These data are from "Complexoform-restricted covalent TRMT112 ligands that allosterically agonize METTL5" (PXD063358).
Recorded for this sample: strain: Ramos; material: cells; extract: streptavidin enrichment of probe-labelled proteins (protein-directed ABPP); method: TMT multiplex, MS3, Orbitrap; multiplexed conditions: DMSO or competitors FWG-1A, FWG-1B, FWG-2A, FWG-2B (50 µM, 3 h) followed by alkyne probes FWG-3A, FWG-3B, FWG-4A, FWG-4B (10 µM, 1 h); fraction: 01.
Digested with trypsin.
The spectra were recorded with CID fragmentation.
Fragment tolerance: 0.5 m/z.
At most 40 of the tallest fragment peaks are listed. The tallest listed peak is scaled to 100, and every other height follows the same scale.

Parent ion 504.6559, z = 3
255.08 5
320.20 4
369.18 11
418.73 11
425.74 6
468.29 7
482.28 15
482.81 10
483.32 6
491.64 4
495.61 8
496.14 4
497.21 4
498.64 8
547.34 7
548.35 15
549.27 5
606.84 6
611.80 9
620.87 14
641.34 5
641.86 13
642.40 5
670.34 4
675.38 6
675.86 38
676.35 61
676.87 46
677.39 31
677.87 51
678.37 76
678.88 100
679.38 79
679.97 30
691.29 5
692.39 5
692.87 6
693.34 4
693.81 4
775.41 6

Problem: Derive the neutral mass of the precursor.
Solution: 1510.946 Da; that is (m/z − 1.00728) times 3.

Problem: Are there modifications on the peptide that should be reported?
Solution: Yes. Modification list: a TMTpro tag on the N-terminus and a TMTpro tag on K1.

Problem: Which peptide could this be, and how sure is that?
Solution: (tmtpro)-K(tmtpro)VVASFPR
Match probability: 95%
Alternative assignments: none

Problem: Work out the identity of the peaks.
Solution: y6 (676.35), y7 (775.41), b1++ (369.18), b2++ (418.73), b3++ (468.29), b5++ (547.34), b6++ (620.87), b6-H2O++ (611.80), parent-H2O+++ (498.64)

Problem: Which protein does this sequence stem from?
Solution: DNA replication ATP-dependent helicase/nuclease DNA2 (DNA2, P51530), residues 29 to 36.

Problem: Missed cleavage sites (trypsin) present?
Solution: The missed-cleavage count is 1, with no cut after K1.

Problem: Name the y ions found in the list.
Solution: y6 and y7.

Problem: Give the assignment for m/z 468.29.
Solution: The annotation at m/z 468.29 is b3++, which stands for the first 3 residues (KVV), charge 2+.